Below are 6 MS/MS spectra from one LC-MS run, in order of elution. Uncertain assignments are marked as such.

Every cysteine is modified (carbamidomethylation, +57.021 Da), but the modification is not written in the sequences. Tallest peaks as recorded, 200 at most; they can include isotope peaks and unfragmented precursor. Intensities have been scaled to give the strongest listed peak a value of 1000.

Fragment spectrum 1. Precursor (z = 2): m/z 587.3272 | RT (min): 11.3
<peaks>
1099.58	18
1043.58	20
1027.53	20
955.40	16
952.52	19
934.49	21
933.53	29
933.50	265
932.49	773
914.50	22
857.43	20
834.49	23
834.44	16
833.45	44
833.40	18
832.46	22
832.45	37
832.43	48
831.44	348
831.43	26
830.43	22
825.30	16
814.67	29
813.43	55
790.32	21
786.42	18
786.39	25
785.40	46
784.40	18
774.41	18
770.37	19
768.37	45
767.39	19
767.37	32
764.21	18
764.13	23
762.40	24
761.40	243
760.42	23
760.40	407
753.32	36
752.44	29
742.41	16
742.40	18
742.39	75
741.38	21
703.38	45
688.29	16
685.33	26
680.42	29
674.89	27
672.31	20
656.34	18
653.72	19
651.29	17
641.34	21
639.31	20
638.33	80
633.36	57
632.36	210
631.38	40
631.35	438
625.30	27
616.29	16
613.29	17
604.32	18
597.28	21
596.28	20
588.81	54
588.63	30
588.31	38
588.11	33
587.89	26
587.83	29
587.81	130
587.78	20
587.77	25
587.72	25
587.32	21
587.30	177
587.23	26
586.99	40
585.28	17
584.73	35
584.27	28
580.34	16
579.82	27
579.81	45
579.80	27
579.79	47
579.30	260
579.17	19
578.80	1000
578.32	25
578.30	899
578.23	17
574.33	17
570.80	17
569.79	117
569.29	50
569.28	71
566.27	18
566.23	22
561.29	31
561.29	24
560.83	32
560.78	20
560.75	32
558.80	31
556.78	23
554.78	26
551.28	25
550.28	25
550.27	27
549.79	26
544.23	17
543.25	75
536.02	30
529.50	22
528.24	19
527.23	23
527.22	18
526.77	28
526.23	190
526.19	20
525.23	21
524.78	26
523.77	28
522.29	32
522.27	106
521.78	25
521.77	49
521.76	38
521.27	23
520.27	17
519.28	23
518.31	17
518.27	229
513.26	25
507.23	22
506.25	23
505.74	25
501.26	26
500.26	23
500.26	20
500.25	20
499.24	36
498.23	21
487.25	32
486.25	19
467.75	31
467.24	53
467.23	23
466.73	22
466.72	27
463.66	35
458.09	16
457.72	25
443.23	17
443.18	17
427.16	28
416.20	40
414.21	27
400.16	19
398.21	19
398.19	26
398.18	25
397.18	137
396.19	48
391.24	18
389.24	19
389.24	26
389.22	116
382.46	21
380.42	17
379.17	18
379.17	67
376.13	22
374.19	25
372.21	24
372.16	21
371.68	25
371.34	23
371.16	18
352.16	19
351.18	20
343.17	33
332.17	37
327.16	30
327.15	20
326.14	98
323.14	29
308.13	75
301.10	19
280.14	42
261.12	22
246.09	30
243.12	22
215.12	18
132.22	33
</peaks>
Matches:
1) QLTAELEK(gg)K | 70%
2) QLTAELEKK(gg) | 30%
Explained peaks, assuming the first: 326.14 is b3-NH3, 343.17 is b3, 389.22 is y2, 396.19 is b4-H2O, 397.18 is b4-NH3, 398.18 is b4-NH3 iso1, 414.21 is b4, 501.26 is y3-NH3, 518.27 is y3, 525.23 is b5-H2O, 526.23 is b5-NH3, 543.25 is b5, 544.23 is b5 iso1, 578.30 is parent-H2O++, 631.35 is y4, 638.33 is b6-H2O, 742.39 is y5-H2O, 760.40 is y5, 767.37 is b7-H2O, 768.37 is b7-NH3, 785.40 is b7, 786.39 is b7 iso1, 813.43 is y6-H2O, 831.44 is y6, 832.43 is y6 iso1, 914.50 is y7-H2O, 932.49 is y7, 933.50 is y7 iso1

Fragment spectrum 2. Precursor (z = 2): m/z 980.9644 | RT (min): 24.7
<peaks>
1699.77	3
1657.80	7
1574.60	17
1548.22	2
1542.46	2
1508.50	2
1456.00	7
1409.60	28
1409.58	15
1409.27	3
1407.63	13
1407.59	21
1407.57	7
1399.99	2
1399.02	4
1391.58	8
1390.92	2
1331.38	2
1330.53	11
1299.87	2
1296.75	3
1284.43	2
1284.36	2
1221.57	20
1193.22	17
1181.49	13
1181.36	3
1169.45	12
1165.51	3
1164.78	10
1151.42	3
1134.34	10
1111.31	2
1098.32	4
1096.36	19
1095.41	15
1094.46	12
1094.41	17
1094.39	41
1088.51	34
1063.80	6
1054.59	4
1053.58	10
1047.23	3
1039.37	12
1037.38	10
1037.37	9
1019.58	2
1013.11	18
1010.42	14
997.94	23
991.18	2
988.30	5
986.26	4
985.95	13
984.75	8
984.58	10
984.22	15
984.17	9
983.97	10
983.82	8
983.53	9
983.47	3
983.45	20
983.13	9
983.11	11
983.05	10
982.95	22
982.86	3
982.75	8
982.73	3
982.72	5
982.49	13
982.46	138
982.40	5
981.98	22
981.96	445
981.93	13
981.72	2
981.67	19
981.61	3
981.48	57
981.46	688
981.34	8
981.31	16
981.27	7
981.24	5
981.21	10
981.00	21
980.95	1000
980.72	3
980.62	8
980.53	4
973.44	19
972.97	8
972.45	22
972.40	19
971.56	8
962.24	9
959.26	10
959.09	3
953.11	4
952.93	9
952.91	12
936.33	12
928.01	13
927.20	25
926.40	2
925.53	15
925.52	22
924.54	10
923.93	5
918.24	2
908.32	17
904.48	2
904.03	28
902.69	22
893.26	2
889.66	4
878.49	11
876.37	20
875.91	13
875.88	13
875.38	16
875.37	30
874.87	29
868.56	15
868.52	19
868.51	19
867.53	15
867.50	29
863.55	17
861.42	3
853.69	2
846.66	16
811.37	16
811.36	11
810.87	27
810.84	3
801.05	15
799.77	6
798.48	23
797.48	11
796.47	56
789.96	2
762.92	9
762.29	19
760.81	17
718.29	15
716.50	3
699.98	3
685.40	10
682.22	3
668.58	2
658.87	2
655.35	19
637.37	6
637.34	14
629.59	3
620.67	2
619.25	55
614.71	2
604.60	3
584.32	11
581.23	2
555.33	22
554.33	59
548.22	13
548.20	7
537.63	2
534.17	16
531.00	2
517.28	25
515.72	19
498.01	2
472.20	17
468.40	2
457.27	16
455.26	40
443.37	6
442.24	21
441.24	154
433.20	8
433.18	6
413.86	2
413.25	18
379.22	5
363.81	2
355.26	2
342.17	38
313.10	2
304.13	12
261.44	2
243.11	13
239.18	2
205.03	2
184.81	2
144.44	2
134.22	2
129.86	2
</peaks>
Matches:
1) VIEVLK(gg)AGECEADEER | 99%
Calculated monoisotopic mass: 1959.9208 Da
Explained peaks: 304.13 is y2, 342.17 is b3, 413.25 is a4, 433.20 is y3, 441.24 is b4, 442.24 is b4 iso1, 548.22 is y4, 554.33 is b5, 555.33 is b5 iso1, 619.25 is y5, 760.81 is y12++, 796.47 is b6, 797.48 is b6 iso1, 867.50 is b7, 874.87 is y14++, 908.32 is y7, 924.54 is b8, 1037.38 is y8, 1053.58 is b9, 1054.59 is b9 iso1, 1094.39 is y9, 1407.59 is y11, 1657.80 is b14

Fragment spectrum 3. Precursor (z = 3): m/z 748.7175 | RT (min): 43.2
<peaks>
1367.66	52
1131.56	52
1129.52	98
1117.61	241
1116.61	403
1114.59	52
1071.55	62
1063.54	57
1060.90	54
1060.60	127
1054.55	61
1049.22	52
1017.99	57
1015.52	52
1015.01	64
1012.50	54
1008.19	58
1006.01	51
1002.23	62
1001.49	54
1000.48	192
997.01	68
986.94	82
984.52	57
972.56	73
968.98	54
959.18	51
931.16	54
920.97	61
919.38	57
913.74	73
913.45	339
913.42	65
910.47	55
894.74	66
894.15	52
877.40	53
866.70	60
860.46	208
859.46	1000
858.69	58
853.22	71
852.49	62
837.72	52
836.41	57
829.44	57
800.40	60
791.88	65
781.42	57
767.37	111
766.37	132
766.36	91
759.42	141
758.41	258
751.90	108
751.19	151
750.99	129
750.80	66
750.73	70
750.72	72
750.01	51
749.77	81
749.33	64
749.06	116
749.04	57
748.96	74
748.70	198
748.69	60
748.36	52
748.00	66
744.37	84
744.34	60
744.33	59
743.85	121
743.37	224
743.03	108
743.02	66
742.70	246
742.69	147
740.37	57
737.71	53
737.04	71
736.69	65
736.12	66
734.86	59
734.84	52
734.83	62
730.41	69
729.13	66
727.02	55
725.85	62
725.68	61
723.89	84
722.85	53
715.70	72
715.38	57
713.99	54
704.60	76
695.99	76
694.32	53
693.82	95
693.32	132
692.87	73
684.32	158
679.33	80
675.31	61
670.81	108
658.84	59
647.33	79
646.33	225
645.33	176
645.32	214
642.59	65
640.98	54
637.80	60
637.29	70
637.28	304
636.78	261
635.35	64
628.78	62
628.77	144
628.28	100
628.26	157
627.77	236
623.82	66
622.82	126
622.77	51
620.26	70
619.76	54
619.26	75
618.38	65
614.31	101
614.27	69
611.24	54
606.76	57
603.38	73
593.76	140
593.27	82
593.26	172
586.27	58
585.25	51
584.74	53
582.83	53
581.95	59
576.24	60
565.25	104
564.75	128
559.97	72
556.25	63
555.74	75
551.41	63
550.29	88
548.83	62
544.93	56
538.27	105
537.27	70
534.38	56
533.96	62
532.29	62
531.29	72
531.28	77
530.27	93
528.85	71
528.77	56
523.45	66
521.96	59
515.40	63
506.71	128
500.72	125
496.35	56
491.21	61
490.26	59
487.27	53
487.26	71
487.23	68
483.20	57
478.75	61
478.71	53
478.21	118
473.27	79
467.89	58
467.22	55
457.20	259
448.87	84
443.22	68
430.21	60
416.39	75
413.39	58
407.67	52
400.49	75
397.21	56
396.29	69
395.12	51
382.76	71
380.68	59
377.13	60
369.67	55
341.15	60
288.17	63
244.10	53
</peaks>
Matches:
1) VSHITGGNFSQGSLTINGWLR | 99%
Calculated monoisotopic mass: 2243.1447 Da
Explained peaks: 288.17 is y2, 457.20 is y3-NH3 or b9++, 500.72 is b10++, 530.27 is y9++, 538.27 is b5, 564.75 is b11++, 593.26 is b12++, 622.82 is y11++, 627.77 is b13-H2O++, 637.28 is b13++, 645.32 is y5, 684.32 is b14-H2O++, 693.32 is b14++, 742.70 is parent-H2O+++, 758.41 is y6, 759.42 is y6 iso1, 766.37 is b8, 859.46 is y7, 860.46 is y7 iso1, 913.45 is b9, 972.56 is y8, 1000.48 is b10, 1001.49 is b10 iso1, 1116.61 is y10, 1117.61 is y10 iso1

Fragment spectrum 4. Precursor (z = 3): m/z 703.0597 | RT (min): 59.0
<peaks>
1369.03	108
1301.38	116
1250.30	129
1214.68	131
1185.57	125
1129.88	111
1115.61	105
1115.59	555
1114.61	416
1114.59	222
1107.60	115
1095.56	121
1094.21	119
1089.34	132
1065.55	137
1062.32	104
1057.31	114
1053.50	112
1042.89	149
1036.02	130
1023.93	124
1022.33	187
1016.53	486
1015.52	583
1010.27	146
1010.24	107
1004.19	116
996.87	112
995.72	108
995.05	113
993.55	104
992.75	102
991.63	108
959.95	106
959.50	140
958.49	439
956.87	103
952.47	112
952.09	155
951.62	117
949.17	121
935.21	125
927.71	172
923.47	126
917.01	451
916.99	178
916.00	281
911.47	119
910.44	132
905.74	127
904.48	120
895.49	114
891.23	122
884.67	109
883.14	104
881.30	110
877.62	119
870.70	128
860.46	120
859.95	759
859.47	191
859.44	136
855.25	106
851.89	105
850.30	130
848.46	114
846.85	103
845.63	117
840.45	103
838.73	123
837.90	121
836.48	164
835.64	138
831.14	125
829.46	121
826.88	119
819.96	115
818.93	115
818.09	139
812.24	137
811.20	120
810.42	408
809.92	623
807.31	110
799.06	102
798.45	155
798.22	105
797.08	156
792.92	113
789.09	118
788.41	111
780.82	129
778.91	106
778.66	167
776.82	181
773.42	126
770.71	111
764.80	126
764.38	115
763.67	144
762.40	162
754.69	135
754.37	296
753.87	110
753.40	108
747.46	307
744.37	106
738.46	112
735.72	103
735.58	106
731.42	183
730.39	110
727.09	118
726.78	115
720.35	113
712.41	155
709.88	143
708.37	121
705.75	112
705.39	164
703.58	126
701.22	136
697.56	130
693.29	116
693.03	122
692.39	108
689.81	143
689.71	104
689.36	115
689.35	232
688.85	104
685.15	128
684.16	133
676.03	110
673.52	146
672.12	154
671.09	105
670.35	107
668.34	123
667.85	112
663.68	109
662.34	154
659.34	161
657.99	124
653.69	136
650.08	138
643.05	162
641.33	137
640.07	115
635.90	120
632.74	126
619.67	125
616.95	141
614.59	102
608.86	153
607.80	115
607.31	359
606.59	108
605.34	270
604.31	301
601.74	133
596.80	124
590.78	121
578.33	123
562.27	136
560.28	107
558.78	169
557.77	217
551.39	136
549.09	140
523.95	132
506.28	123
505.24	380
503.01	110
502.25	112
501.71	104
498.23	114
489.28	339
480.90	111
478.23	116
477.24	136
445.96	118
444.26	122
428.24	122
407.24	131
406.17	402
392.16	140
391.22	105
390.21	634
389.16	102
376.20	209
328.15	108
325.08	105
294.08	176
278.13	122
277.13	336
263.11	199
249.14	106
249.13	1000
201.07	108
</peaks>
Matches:
1) LYIVLEYVVGGELFSHLR | 99%
Calculated monoisotopic mass: 2106.1514 Da
Explained peaks: 249.13 is a2, 277.13 is b2, 390.21 is b3, 391.22 is b3 iso1, 489.28 is b4, 557.77 is y10++, 604.31 is b11++, 607.31 is y11++, 659.34 is y5, 668.34 is b12++, 688.85 is y12++, 731.42 is b6, 753.40 is y13++, 798.45 is b14++, 809.92 is y14++, 859.95 is y15++, 910.44 is b16++, 916.00 is y16++, 958.49 is y8, 959.50 is y8 iso1, 993.55 is b8, 1015.52 is y9, 1114.61 is y10

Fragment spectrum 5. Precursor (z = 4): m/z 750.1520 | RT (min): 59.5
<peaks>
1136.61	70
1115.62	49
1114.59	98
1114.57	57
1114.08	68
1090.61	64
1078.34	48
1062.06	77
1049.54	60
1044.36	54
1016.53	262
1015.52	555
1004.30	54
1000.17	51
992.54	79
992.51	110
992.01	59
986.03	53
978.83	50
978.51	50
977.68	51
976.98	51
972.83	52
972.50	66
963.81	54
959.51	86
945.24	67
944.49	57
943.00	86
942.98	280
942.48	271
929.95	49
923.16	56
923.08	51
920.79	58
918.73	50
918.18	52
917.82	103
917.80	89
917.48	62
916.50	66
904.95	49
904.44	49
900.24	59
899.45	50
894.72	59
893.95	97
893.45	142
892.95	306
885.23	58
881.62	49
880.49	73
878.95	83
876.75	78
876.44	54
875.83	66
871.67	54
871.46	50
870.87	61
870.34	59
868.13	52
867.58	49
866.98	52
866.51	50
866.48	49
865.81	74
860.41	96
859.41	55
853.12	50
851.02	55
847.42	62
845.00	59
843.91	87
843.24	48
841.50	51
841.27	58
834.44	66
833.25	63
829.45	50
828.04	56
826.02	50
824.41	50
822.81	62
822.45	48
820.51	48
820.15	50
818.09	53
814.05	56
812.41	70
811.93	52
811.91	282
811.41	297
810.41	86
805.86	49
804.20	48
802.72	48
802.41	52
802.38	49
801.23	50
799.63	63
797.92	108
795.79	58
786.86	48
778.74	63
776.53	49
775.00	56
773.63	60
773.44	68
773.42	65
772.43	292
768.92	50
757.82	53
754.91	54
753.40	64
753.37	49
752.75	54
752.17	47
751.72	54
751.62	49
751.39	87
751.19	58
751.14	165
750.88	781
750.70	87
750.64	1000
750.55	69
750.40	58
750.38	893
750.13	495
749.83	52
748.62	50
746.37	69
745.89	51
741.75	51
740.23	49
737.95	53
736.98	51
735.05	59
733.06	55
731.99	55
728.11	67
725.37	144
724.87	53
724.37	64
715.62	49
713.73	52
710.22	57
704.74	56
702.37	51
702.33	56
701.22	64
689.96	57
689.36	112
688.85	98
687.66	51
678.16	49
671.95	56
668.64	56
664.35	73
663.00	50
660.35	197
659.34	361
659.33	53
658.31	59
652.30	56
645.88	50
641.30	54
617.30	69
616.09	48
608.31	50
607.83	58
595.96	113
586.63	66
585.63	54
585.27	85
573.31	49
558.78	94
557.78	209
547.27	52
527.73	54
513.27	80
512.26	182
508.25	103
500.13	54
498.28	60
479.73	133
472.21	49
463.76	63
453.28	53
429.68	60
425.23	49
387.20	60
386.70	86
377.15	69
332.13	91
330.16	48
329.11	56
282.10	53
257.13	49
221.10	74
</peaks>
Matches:
1) TFQDDKRLYIVLEYVVGGELFSHLR | 99%
Calculated monoisotopic mass: 2996.5760 Da
Explained peaks: 377.15 is b3, 425.23 is y3, 512.26 is y4, 513.27 is y4 iso1, 557.78 is y10++, 659.34 is y5, 660.35 is y5 iso1, 772.43 is y6, 773.42 is y6 iso1, 811.41 is b13++, 892.95 is b14++, 942.98 is b15++, 1015.52 is y9, 1016.53 is y9 iso1, 1114.59 is y10, 1115.62 is y10 iso1

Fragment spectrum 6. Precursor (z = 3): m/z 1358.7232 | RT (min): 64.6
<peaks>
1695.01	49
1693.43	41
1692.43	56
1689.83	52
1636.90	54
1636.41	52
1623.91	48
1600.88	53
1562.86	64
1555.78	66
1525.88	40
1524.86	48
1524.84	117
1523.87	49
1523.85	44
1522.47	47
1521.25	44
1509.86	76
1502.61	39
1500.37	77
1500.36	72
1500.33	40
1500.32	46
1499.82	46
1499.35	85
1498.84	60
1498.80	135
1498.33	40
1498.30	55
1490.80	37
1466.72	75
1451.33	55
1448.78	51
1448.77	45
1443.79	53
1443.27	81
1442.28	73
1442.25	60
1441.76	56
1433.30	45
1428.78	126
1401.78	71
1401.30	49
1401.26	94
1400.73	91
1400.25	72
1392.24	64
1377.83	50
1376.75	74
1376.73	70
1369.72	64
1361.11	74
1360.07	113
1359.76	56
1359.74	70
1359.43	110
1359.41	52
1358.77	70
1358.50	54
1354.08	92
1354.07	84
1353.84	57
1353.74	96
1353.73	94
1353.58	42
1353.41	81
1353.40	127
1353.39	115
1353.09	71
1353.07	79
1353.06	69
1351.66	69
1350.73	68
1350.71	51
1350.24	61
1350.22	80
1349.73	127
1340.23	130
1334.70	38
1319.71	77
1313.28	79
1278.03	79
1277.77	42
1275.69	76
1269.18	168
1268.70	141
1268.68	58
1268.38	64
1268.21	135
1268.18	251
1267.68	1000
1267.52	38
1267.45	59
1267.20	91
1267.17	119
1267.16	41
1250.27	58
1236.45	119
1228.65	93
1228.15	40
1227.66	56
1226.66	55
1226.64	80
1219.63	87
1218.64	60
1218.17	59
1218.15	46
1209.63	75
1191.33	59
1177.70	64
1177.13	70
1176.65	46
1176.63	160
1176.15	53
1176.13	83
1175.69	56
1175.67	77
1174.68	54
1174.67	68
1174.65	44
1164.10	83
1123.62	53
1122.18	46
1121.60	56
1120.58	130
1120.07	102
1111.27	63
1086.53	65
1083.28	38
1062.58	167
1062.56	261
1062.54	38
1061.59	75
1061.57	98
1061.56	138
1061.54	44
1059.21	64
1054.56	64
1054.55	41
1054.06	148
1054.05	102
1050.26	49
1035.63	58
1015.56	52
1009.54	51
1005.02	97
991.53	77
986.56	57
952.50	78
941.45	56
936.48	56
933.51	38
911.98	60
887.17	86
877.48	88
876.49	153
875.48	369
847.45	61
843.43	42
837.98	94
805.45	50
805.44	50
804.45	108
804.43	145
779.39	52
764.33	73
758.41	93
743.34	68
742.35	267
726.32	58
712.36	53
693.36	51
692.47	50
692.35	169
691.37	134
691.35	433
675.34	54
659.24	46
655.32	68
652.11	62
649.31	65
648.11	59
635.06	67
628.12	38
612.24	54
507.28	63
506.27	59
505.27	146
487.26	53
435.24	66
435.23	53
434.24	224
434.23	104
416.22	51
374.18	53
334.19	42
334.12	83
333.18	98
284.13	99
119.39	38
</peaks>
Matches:
1) LNGEGTGLPLGINDPILFWVMLTVFTTIWALWATSVK | 90%
Calculated monoisotopic mass: 4073.1740 Da
Explained peaks: 333.18 is y3, 416.22 is y4-H2O, 434.24 is y4, 435.23 is y4 iso1, 487.26 is y5-H2O, 505.27 is y5, 506.27 is y5 iso1, 612.24 is b7-NH3, 691.35 is y6, 742.35 is b8, 743.34 is b8 iso1, 804.43 is y7, 837.98 is b17++, 875.48 is y8, 876.49 is y8 iso1, 952.50 is b10, 991.53 is b11-H2O, 1005.02 is b19++, 1009.54 is b11, 1054.06 is b20++, 1061.56 is y9, 1120.07 is b21++, 1174.67 is y10, 1176.13 is b22++, 1219.63 is b13-NH3, 1267.17 is b24-H2O++, 1275.69 is y11, 1349.73 is b25++, 1351.66 is b14, 1376.75 is y12, 1377.83 is y12 iso1, 1400.73 is b26++, 1448.78 is b15, 1523.87 is y13

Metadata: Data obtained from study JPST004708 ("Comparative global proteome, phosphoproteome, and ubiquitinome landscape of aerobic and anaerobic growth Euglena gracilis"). Species of origin: Euglena gracilis. Sample details: strain: NIES-48; material: cells; treatment: aerobic; medium: nitrogen-free modified Cramer-Myers medium pH 3.5; extract: K-epsilon-GG ubiquitin remnant peptide enrichment; method: timsTOF HT, 60 min gradient, DDA. Proteins were proteolysed with trypsin. Expect fragment mass errors of up to 0.5 m/z.